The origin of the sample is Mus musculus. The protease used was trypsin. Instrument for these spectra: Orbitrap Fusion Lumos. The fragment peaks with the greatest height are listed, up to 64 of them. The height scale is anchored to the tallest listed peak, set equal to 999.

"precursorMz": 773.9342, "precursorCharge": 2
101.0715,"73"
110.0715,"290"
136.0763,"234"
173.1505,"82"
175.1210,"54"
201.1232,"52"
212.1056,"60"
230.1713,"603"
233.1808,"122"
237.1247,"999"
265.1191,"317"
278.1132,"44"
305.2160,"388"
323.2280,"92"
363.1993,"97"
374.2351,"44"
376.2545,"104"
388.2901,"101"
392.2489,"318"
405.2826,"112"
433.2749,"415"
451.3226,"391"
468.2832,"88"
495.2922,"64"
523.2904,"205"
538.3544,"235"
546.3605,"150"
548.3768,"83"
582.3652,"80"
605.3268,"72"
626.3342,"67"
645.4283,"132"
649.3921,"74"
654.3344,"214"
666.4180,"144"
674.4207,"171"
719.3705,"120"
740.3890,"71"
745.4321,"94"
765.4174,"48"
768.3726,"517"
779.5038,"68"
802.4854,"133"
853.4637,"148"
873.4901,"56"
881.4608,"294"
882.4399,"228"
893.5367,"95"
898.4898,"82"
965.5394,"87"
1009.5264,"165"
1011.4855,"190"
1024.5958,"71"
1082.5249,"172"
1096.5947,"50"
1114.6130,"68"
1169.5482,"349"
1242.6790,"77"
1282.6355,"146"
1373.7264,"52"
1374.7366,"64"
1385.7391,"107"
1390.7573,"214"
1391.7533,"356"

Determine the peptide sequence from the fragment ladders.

The neutral mass of the precursor (m/z 773.9342, 2+) is 1545.854 Da.

For the y series, read from the C-terminus and start from water plus a proton (19.018):
y1 451.3226: +432.3048 = K(+304.21)
y2 538.3544: +87.0318 = S
y3 666.4180: +128.0636 = Q
y4 779.5038: +113.0858 = L/I
y5 893.5367: +114.0329 = N
y6 1024.5958: +131.0591 = M
From the last y ion to the intact peptide (MH+): 522.27 = a gap that fits A + M(+15.99), or M + S, after taking off the terminal +304.21 (order open)

From a start of one proton (1.007), the b ions read from the N-terminal end:
b1 392.2489: +391.2416 = S with the terminal +304.21
b2 523.2904: +131.0415 = M
b3 654.3344: +131.0440 = M
b4 768.3726: +114.0382 = N
b5 881.4608: +113.0882 = L/I
b6 1009.5264: +128.0656 = Q
Delta (MH+ - H2O - last b): 519.32 = a gap that fits K(+304.21) + S (order open)

The peptide in the match is [TMTpro]-SMMNLQSK[TMTpro], at 1545.850 Da by calculation. The mass differences alone cannot distinguish L from I.

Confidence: 99%
Peak annotations: immonium Q = 101.0715, intact tag = 305.2160, b1 = 392.2489, y1 = 451.3226, a2 = 495.2922, b2 = 523.2904, y2 = 538.3544, a3 = 626.3342, y3-NH3 = 649.3921, b3 = 654.3344, y3 = 666.4180, p-NH3++ = 765.4174, b4 = 768.3726, y4 = 779.5038, a5 = 853.4637, b5 = 881.4608, y5 = 893.5367, b6 = 1009.5264, y6 = 1024.5958
Looks chimeric with: [TMTpro]-QIQQYMK[TMTpro], charge 2, m/z 773.95; its peaks: b2 = 546.3605, y2 = 582.3652, b3 = 674.4207, y3 = 745.4321, b4 = 802.4854, y4 = 873.4901, b5 = 965.5394